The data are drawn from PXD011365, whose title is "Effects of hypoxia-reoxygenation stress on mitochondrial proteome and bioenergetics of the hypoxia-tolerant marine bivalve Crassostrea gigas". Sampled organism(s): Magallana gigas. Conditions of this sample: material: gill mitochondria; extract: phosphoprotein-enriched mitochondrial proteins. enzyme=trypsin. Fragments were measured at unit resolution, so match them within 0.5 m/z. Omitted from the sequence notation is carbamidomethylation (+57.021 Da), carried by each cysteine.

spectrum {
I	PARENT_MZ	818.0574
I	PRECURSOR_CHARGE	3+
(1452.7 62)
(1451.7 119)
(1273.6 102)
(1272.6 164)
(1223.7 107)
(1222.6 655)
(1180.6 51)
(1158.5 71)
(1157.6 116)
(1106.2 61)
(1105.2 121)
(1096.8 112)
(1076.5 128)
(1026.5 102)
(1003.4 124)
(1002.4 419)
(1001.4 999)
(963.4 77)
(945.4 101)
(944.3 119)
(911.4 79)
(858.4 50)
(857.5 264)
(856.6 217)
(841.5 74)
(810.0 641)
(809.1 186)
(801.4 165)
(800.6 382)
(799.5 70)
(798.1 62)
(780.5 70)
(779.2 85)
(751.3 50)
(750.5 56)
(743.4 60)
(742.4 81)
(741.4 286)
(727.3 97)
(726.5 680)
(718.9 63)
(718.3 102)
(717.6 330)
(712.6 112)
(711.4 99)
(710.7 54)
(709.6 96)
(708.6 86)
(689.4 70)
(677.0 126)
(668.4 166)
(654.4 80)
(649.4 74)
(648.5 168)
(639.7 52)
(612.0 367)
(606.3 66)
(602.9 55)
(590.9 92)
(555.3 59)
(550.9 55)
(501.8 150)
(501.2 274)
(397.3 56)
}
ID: SPGKNEQPDQVN(+0.98)GVPSSDQSGVPK - highly likely
Modified residues: deamidation on N12 | Molecular formula: C101H162N30O41 | Error: -0.4 ppm | Neutral mass: 2451.150 Da
Peak identities:
y10 1001.4
y10(2+) 501.2
y11(2+) 550.9
y12 1157.6
y13 1272.6
y15(2+) 750.5
y17(2+) 856.6
b7 741.4
b11 1180.6
b11(2+) 590.9
b12(2+) 648.5
b13(2+) 677.0
b14 1451.7
b14(2+) 726.5
b22(2+) 1105.2
b14-H2O(2+) 717.6
b7+i 742.4
y10+i 1002.4
y12+i 1158.5
y13+i 1273.6
b14+i 1452.7